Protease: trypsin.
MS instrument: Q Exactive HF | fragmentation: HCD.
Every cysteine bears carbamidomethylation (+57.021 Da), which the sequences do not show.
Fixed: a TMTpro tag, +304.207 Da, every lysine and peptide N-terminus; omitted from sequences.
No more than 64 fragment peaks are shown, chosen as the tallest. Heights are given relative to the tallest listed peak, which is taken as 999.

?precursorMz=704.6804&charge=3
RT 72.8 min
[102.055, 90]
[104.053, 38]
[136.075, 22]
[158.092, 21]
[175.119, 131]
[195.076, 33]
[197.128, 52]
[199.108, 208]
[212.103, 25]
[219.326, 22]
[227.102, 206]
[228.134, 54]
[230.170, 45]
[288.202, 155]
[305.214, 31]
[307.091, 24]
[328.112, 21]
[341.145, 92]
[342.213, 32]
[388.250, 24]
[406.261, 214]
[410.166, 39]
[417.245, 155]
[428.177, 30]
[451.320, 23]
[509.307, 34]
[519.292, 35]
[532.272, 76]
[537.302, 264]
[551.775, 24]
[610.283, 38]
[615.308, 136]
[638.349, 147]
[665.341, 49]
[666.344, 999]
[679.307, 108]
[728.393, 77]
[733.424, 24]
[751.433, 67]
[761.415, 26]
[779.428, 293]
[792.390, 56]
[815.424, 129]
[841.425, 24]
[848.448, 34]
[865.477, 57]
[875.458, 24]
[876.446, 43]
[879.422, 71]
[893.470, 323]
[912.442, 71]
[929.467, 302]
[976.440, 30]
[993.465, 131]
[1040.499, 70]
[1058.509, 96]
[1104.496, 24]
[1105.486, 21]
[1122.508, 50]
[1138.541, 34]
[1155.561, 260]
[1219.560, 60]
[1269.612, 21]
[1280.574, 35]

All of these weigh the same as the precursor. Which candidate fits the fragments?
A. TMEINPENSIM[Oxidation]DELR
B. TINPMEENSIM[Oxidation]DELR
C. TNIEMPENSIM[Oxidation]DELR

Final answer: A, TMEINPENSIM[Oxidation]DELR. Tally of matched b and y ions: 16 for A, 10 for B and 13 for C.

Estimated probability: 99%
Matched peaks: immonium E 102.055; immonium M 104.053; y1-NH3 158.092; y1 175.119; int. PE-CO 199.108; int. NP 212.103; int. PE 227.102; int. IN 228.134; y2 288.202; tag ion 305.214; int. NPE 341.145; b1 406.261; y3 417.245; int. PENS 428.177; a2 509.307; b2-H2O 519.292; y4 532.272; b2 537.302; y10++ 610.283; y5-CH4SO 615.308; a3 638.349; b3 666.344; y5 679.307; y6-CH4SO 728.393; a4 751.433; b4-H2O 761.415; b4 779.428; y6 792.390; y7-CH4SO 815.424; a5 865.477; b5-H2O 875.458; b5-NH3 876.446; y7 879.422; b5 893.470; y8-CH4SO 929.467; y8-NH3 976.440; y8 993.465; y9-CH4SO 1058.509; y9-H2O 1104.496; y9-NH3 1105.486; y9 1122.508; y10-CH4SO 1155.561; y10 1219.560; y11-CH4SO 1269.612